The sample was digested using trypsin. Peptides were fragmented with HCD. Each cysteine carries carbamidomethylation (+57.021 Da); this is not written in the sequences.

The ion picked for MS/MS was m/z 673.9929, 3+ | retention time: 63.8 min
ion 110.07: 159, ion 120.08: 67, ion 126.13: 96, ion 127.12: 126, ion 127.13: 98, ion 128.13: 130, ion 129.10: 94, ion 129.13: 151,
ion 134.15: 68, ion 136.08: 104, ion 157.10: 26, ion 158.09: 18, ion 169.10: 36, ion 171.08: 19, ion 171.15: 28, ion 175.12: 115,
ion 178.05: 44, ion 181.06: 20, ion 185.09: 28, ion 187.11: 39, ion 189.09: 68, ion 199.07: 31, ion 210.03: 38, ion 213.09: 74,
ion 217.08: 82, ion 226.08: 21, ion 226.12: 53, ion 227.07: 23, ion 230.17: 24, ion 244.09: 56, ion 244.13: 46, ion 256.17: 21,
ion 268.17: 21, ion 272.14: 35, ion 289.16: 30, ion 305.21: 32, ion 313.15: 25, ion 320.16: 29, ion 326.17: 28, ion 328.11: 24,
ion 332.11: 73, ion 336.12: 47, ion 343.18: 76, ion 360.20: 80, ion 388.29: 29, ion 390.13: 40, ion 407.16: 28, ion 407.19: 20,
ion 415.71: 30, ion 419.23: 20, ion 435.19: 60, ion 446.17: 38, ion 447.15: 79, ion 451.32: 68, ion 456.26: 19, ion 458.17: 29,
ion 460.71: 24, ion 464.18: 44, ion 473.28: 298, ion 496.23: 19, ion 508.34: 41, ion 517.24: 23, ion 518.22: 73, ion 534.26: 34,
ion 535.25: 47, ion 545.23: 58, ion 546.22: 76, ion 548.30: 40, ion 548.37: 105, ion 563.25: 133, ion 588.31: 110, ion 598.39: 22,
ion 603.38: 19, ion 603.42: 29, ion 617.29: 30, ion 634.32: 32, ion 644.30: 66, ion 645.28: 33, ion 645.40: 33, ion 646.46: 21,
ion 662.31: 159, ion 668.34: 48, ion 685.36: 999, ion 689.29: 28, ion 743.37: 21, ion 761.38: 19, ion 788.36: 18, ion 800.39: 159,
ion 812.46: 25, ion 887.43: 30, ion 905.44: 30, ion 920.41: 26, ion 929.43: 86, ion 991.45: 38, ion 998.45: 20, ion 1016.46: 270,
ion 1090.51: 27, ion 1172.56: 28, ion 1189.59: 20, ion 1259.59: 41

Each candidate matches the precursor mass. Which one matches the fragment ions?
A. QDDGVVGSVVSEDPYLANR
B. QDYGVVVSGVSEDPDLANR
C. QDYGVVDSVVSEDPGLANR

QDYGVVVSGVSEDPDLANR, listed as B.

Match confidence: confident
Interpreted peaks:
- 685.36: y6
- 473.28: y4
- 1016.46: y9
- 662.31: b6
- 800.39: y7
- 563.25: b5
- 175.12: y1
- 588.31: y5
- 136.08: imm(Y)
- 129.10: internal GV-CO
- 929.43: y8
- 217.08: internal SE
- 360.20: y3
- 447.15: b4-NH3
- 546.22: b5-NH3
- 343.18: y6++
- 213.09: internal DP
- 332.11: internal SED
- 189.09: internal SE-CO
- 644.30: b6-H2O
- 435.19: internal DYGV
- 545.23: b5-H2O
- 244.09: b2
- 226.12: internal VSG-H2O
- 668.34: y6-NH3
- 535.25: a5
- 336.12: internal DYG
- 244.13: internal VSG
- 464.18: b4
- 1259.59: y12
- 390.13: b3-NH3
- 187.11: internal VS
- 446.17: b4-H2O
- 169.10: internal VS-H2O
- 272.14: y2-NH3
- 645.28: b6-NH3
- 634.32: a6
- 199.07: internal SE-H2O
- 905.44: b9
- 289.16: y2
- 887.43: b9-H2O
- 320.16: internal YGV
- 407.16: b3
- 326.17: internal PDL
- 185.09: internal DP-CO
- 1172.56: y11
- 157.10: internal GV
- 328.11: internal DPD
- 227.07: b2-NH3
- 226.08: b2-H2O
- 743.37: b7-H2O
- 256.17: internal GVV
- 419.23: internal YGVV
- 998.45: y9-H2O
- 761.38: b7
- 456.26: y4-NH3
- 158.09: y1-NH3